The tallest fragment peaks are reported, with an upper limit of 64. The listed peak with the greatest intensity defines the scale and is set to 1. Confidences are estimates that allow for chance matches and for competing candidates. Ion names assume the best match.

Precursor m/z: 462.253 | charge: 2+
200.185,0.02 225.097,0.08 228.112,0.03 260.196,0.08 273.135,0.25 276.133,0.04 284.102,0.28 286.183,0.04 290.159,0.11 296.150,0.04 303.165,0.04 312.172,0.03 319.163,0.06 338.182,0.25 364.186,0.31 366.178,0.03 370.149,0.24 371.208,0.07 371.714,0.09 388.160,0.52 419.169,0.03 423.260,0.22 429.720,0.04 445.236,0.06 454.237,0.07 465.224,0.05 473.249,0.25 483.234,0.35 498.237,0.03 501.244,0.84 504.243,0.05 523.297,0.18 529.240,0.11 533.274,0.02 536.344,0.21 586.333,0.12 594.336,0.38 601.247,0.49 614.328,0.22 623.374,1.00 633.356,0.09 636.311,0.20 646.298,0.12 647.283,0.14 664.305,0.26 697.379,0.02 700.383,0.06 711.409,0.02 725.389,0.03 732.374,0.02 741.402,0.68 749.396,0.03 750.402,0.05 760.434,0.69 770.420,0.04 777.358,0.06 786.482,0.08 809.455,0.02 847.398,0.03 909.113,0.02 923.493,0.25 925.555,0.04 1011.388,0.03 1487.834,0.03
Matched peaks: 623.374: y5; 501.244: b4; 760.434: y6; 388.160: b3; 483.234: b4-H2O; 364.186: int. SLY; 664.305: b5; 338.182: int. HSL; 273.135: a2; 473.249: a4; 923.493: precursor; 370.149: b3-H2O; 423.260: y3; 536.344: y4; 636.311: a5; 646.298: b5-H2O; 371.714: y6-H2O++; 260.196: y2; 225.097: int. HS
Rank 1: YHSLYLK (confidence 0.99)
Mods: none
Chemical formula: C45H66N10O11
Calculated monoisotopic mass: 922.4913 Da
Share of listed intensity explained: 60%
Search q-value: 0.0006
Source protein: Large ribosomal subunit protein eL19 (Rpl19, P84099)
Position in protein: 120-126
Protein's organism: Mus musculus
Measured neutral mass: 922.491 Da
Cleavage: one end was not made by the enzyme

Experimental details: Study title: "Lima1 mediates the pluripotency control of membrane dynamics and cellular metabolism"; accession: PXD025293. Sample species: Mus musculus. Experimental condition: treatment: proximity-dependent biotinylation of Lima1 interactors; extract: anti-biotin antibody enrichment of biotinylated peptides. The digestion used trypsin. The data come from timsTOF Pro. Fragments with a clear isotope pattern were recalculated as singly charged ions.